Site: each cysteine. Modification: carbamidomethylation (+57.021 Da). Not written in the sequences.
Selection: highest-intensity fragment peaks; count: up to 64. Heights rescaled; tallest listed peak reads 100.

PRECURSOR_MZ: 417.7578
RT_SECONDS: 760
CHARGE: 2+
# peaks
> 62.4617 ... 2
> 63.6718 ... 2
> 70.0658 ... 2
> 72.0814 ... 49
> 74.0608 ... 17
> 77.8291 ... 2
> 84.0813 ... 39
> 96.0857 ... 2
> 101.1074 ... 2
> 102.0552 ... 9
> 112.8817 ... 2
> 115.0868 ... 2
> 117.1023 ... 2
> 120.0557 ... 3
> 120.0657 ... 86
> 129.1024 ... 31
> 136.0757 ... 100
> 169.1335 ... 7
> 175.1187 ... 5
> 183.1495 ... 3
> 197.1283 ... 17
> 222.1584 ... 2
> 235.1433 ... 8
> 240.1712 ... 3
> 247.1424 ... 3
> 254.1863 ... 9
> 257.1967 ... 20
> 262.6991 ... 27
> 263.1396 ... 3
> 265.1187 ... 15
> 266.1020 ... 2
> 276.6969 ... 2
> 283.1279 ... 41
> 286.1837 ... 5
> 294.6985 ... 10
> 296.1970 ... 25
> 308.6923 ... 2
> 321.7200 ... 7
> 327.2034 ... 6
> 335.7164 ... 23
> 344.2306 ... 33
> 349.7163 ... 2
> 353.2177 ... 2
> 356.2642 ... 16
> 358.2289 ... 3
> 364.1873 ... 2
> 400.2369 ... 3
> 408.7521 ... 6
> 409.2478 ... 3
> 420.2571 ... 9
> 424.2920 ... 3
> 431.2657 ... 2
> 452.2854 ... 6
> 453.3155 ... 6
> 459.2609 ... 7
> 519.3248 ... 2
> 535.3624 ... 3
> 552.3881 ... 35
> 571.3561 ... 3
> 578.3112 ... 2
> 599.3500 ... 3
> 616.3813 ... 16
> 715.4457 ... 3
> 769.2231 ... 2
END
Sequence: KKPVVYT
Probability correct: 0.75
Not ruled out: something else (0.25)
Fragment annotation: {"70.0658": "Imm-P", "72.0814": "Imm-V", "74.0608": "Imm-T", "84.0813": "Imm-K-NH3", "101.1074": "a1+", "102.0552": "y1-H2O+", "120.0657": "y1+", "136.0757": "Imm-Y", "169.1335": "int. PV-CO", "197.1283": "int. PV", "235.1433": "int. VY-CO", "240.1712": "b2-NH3+", "257.1967": "b2+", "263.1396": "int. VY", "265.1187": "y2-H2O+", "276.6969": "b5++", "283.1279": "y2+", "296.1970": "int. PVV", "349.7163": "b6-NH3++", "358.2289": "b6++", "364.1873": "y3-H2O+", "408.7521": "precursor-H2O++", "409.2478": "precursor-NH3++", "424.2920": "int. KPVV", "453.3155": "b4+", "459.2609": "int. PVVY", "535.3624": "b5-NH3+", "552.3881": "b5+", "578.3112": "y5+", "715.4457": "b6+"}

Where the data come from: Proteolysis: trypsin.